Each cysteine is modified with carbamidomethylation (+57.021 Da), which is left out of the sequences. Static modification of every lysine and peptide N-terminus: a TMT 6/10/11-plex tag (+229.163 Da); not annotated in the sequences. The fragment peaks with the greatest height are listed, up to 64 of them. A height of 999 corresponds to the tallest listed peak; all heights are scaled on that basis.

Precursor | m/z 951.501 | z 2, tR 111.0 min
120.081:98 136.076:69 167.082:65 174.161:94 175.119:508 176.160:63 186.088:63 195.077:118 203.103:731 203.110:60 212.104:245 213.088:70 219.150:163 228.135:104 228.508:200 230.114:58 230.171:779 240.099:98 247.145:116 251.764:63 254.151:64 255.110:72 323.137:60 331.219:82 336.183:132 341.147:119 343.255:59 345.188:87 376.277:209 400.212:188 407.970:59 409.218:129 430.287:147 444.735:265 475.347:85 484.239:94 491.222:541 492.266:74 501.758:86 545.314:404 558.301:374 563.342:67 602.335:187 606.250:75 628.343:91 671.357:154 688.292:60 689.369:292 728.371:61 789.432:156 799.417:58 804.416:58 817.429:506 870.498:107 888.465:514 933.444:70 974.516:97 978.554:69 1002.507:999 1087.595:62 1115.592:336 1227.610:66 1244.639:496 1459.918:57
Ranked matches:
1. TVDGSQANLEQTLLPS: very strong
PTMs: only the fixed ones; Chemical formula: C78[13C]4H137N20[15N]O30; Intensity explained: 56%; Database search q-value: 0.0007; From protein: Pyruvate dehydrogenase complex protein X component, mitochondrial (PDX1, P16451); Termini: one end was not made by the enzyme; Order not shown by the fragments: Q11-L14, P15-S16
Marked peaks: 203.103 -> y2; 331.219 -> b1; 430.287 -> b2; 545.314 -> b3; 602.335 -> b4; 689.369 -> b5; 817.429 -> b6; 888.465 -> b7; 1002.507 -> b8; 1115.592 -> b9; 1244.639 -> b10; 671.357 -> b5-18; 799.417 -> b6-18; 1227.610 -> b10-17; 789.432 -> a6; 974.516 -> a8; 1087.595 -> a9; 186.088 -> int. AN; 212.104 -> int. QT-18; 228.135 -> int. NL; 230.114 -> int. QT; 230.171 -> whole tag

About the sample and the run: The analysed material came from Saccharomyces cerevisiae. Proteolysis was carried out with trypsin. Data were collected on Q Exactive.